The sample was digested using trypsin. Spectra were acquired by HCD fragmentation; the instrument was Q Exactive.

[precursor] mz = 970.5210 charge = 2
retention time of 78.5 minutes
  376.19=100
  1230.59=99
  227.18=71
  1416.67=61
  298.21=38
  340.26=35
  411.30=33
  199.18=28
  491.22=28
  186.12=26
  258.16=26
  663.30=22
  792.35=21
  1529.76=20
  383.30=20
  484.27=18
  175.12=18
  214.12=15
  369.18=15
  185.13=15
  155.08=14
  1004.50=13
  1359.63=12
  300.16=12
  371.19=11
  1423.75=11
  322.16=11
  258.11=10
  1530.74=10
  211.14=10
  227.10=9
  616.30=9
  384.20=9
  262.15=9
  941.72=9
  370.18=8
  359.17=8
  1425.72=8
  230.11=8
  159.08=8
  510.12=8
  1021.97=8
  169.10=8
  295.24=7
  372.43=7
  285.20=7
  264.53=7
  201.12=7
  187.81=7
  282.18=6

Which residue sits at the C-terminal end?
Arginine, i.e. R.

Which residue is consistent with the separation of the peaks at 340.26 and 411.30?
The two peaks differ by 71.04; this matches alanine (A), residue mass 71.04.

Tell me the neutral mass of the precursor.
Evaluating 2 × (m/z − 1.00728) gives 1939.027 Da.

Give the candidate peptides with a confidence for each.
LLLAIGEPELVETAN(deam)NSR (0.98)

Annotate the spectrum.
175.12 = y1, 262.15 = y2, 376.19 = y3, 491.22 = y4, 663.30 = y6, 792.35 = y7, 1004.50 = y9, 1230.59 = y11, 1359.63 = y12, 1416.67 = y13, 227.18 = b2, 340.26 = b3, 411.30 = b4, 359.17 = y3-NH3, 199.18 = a2, 383.30 = a4, 185.13 = internal-LA, 227.10 = internal-EP, 298.21 = internal-LLA, 300.16 = internal-IGE, 371.19 = internal-AIGE

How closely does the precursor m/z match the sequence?
Taking 970.5204 as the calculated m/z, the error equals +0.6 ppm.